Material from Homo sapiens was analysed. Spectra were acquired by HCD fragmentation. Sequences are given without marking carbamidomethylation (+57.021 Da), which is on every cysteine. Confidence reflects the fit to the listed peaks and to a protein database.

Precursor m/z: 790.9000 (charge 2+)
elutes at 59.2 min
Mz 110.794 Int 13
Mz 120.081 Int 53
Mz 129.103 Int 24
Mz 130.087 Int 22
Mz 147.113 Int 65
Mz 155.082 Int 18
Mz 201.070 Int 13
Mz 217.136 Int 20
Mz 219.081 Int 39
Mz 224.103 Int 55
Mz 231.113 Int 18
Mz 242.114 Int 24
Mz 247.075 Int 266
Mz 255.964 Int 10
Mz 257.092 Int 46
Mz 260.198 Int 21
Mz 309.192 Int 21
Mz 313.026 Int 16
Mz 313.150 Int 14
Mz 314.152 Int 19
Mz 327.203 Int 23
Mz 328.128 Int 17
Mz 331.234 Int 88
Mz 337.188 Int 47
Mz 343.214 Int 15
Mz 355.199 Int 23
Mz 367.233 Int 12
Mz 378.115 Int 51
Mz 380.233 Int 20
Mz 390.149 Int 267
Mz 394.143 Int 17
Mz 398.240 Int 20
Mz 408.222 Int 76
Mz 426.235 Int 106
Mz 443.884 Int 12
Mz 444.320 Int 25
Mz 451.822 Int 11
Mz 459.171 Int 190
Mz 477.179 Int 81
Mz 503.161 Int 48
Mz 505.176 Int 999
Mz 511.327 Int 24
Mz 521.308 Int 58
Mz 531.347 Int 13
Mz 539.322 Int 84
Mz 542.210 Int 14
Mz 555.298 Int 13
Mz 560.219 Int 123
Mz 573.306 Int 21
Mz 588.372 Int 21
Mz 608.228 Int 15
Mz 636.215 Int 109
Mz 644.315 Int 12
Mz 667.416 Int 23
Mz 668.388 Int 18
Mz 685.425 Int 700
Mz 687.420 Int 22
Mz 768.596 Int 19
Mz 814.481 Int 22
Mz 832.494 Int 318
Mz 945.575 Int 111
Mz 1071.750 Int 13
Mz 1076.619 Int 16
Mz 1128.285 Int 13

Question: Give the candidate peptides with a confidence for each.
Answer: [Gln->pyro-Glu]-QFMDMLFPGSIALK
Posterior probability: 99%

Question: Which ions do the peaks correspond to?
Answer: b4 at 505.176 | y7 at 685.425 | y8 at 832.494 | b3 at 390.149 | int(MD) at 247.075 | y9 at 945.575 | b5 at 636.215 | int(PGSIA) at 426.235 | y3 at 331.234 | int(PGSIAL) at 539.322 | a4 at 477.179 | y1 at 147.113 | int(PGS-H2O) at 224.103 | Imm-F at 120.081 | int(MDM) at 378.115 | int(MD-CO) at 219.081 | y4 at 444.320 | y1-H2O at 129.103 | int(PGS) at 242.114 | y7-H2O at 667.416 | int(PGSI) at 355.199 | y1-NH3 at 130.087 | y8-H2O at 814.481 | y2 at 260.198 | y6 at 588.372 | int(PG) at 155.082 | a2 at 231.113 | int(FMD) at 394.143 | y10 at 1076.619 | y7^2+ at 343.214 | y5 at 531.347